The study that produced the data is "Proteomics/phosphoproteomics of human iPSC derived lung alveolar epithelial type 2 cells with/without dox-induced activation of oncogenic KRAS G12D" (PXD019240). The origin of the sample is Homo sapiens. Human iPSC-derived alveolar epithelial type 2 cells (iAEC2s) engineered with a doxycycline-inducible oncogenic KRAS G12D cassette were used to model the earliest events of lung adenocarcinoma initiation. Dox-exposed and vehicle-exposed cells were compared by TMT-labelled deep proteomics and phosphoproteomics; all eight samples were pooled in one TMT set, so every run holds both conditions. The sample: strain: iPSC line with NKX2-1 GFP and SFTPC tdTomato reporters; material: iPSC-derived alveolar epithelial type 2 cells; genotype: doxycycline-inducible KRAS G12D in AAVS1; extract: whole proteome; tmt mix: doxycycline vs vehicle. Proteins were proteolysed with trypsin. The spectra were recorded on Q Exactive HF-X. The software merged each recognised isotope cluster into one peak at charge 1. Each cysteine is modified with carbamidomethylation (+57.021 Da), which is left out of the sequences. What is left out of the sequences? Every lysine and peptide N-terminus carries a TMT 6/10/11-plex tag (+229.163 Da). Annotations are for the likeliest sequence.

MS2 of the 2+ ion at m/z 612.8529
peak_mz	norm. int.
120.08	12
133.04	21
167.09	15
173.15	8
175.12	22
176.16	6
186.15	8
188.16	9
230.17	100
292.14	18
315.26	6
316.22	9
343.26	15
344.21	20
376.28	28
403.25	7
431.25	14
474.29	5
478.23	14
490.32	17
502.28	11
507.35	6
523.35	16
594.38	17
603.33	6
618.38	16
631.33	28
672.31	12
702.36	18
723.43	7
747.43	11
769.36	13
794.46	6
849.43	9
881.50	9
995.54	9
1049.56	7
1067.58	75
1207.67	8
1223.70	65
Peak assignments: tag ion at 230.17 | b4 at 631.33 | y1 at 376.28 | b1 at 344.21 | b5 at 702.36 | y3 at 594.38 | y2 at 523.35 | b2 at 431.25 | F immonium at 120.08 | b3 at 502.28 | y6 at 881.50 | a1 at 316.22 | b6 at 849.43 | a2 at 403.25 | y4 at 723.43 | y5 at 794.46 | a4 at 603.33 | a3 at 474.29
Proposed sequence: NSAEAFK
ID confidence: 99%
Alternative assignments: none found
Calculated monoisotopic mass: 1223.6916 Da
Matched intensity: 46%
Bonds covered: 6 of 6
Measured neutral mass: 1223.691 Da